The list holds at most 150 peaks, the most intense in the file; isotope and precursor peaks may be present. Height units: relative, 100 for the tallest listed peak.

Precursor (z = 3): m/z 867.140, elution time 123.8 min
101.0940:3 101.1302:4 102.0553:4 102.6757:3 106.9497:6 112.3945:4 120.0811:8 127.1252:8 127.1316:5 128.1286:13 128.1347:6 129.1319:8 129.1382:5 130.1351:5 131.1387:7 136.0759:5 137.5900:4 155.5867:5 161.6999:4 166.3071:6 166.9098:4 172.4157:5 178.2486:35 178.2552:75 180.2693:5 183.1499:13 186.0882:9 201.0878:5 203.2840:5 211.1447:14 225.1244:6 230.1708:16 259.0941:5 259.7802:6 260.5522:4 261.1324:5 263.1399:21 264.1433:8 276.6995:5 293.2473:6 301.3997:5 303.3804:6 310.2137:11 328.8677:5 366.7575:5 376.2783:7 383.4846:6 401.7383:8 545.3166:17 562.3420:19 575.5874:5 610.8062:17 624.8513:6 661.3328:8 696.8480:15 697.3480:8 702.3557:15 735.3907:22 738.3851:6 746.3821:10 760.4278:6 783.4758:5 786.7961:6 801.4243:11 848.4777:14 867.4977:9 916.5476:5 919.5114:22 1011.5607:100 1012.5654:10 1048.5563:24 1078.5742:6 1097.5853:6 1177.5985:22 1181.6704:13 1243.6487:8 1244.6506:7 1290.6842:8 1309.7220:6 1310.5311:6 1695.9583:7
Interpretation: (+229.16)-SVEW(+3.99)LAEELQGIPLVVENQGR (0.90)
Mods: a TMT 6/10/11-plex tag on the N-terminus and oxidation to kynurenine on W4
Formula: C112[13C]4H188N29[15N]O37
Calculated mass: 2598.3856 Da
Explained intensity: 43%
Bond coverage: 11 of 20
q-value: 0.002
Species: Desulfitobacterium hafniense
Fragment matches: 102.0553 immonium E, 127.1252 reporter ion, 127.1316 reporter ion, 128.1286 reporter ion, 128.1347 reporter ion, 129.1319 reporter ion, 129.1382 reporter ion, 130.1351 reporter ion, 131.1387 reporter ion, 230.1708 cleaved tag, 310.2137 PLV internal, 545.3166 b3, 702.3557 y6, 735.3907 b4, 801.4243 y7, 848.4777 b5, 919.5114 b6, 1011.5607 y9, 1012.5654 y9 iso1, 1048.5563 b7, 1177.5985 b8, 1181.6704 y11, 1290.6842 b9, 1309.7220 y12

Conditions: Biological source: Desulfitobacterium hafniense DCB-2. Desulfitobacterium hafniense strain DCB-2 was grown in six conditions (pyruvate fermentation and five respiratory combinations of electron donors: pyruvate, lactate, H2; and acceptors: fumarate, the organohalide 3-chloro-4-hydroxyphenylacetate) to identify proteins linked to each energy metabolism. Triplicate cultures (18 samples) were split over two TMT10plex sets with a pooled bridge channel, each set fractionated into 12 OFF-Gel fractions. The sample: strain: DCB-2; material: cells; extract: OFF-Gel peptide fraction; fraction: 01. Protein cleavage by trypsin. Acquisition: HCD on Orbitrap Fusion Lumos.